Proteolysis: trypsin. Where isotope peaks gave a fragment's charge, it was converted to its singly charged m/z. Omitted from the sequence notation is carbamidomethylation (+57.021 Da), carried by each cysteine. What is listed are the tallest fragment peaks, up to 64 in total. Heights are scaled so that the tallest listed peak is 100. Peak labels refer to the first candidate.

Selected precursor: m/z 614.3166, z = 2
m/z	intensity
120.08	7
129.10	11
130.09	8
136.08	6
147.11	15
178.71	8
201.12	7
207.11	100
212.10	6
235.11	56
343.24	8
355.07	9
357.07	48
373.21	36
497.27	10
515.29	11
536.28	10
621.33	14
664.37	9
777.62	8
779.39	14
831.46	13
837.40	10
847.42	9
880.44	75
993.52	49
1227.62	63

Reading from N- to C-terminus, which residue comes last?
That is lysine (K).

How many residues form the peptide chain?
10 residues.

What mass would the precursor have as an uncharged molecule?
1226.619 Da [(m/z − 1.00728) × 2].

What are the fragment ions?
{"y1 +K": 147.11, "y3 +PE": 373.21, "y4 +Y": 536.28, "y5 +K": 664.37, "y6 +D": 779.39, "y7 +T": 880.44, "y8 +L": 993.52, "y8++": 497.27, "b2 +SF": 235.11, "y1-H2O": 129.10, "y1-NH3": 130.09, "b7-H2O": 837.40, "a2": 207.11, "immonium F": 120.08, "immonium Y": 136.08}

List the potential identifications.
SFLTDKYPEK (99%)

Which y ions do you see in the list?
y1, y3, y4, y5, y6, y7 and y8.